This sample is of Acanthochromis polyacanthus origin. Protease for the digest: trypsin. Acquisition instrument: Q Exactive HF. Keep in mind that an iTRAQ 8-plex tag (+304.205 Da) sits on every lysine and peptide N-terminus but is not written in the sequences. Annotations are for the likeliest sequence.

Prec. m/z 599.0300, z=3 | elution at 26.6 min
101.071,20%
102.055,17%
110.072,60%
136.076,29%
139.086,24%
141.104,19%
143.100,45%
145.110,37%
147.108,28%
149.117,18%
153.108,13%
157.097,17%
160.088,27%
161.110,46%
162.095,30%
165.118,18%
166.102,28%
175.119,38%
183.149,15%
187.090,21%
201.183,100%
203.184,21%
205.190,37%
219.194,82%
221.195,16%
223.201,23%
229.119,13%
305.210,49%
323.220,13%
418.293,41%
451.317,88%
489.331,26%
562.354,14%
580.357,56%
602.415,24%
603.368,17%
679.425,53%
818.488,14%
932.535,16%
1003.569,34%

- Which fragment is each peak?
    451.317 y1 +K
  580.357 y2 +E
  679.425 y3 +V
  418.293 b1 +I
  489.331 b2 +A
  602.415 b3 +L
  818.488 b5 +TD
  932.535 b6 +N
  1003.569 b7 +A
  562.354 y2-H2O
  102.055 imm. E
  305.210 whole tag

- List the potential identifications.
  IALTDNALVEK
ID confidence: almost certain
Alternatives: nothing close

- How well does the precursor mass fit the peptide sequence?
  Since the calculated m/z is 599.0310, the error works out to -1.7 ppm.